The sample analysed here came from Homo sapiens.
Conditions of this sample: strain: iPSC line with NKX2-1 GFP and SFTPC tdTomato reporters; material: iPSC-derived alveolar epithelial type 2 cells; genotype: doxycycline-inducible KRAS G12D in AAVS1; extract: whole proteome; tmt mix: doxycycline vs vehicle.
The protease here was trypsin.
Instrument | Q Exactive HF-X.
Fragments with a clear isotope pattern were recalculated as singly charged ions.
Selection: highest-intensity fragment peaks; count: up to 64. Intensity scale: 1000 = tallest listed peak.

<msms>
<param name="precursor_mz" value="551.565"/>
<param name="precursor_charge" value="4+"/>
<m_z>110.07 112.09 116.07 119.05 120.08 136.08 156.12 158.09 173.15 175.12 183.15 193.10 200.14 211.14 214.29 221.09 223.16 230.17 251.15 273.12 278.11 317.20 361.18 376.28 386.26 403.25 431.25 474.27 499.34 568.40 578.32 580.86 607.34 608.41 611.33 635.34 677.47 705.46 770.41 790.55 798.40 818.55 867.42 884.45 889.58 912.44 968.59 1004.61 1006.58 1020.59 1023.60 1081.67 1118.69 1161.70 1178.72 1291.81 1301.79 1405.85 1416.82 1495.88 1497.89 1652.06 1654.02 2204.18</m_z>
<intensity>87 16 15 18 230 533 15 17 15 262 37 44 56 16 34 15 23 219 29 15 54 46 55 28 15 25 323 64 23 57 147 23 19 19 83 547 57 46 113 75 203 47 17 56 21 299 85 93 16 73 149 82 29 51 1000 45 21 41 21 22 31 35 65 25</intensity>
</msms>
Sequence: (+229.16)-SNFGYNIPLK(+229.16)HLADR [0.99]
Molecular formula: C95[13C]8H161N25[15N]2O26
Theoretical neutral mass: 2202.2315 Da
Bonds covered: 13 of 14
Organism: Homo sapiens
Fragment ions:
* 110.07 = immonium H
* 112.09 = immonium R-NH3
* 120.08 = immonium F
* 136.08 = immonium Y
* 158.09 = y1-NH3
* 175.12 = y1
* 183.15 = internal IP-CO
* 193.10 = internal GY-CO
* 211.14 = internal IP
* 221.09 = internal GY
* 223.16 = internal HL-CO
* 230.17 = cleaved tag
* 251.15 = internal HL
* 273.12 = y2-NH3
* 278.11 = internal YN
* 317.20 = b1
* 361.18 = y3
* 403.25 = a2
* 431.25 = b2
* 474.27 = y4
* 568.40 = internal PLK(+229.16)
* 578.32 = b3
* 580.86 = y8-H2O++
* 607.34 = a4
* 608.41 = internal LK(+229.16)H
* 611.33 = y5
* 635.34 = b4
* 705.46 = internal PLK(+229.16)H
* 770.41 = a5
* 798.40 = b5
* 818.55 = internal PLK(+229.16)HL
* 884.45 = a6
* 889.58 = internal PLK(+229.16)HLA
* 912.44 = b6
* 968.59 = y6
* 1081.67 = y7
* 1161.70 = y8-NH3
* 1178.72 = y8
* 1291.81 = y9
* 1405.85 = y10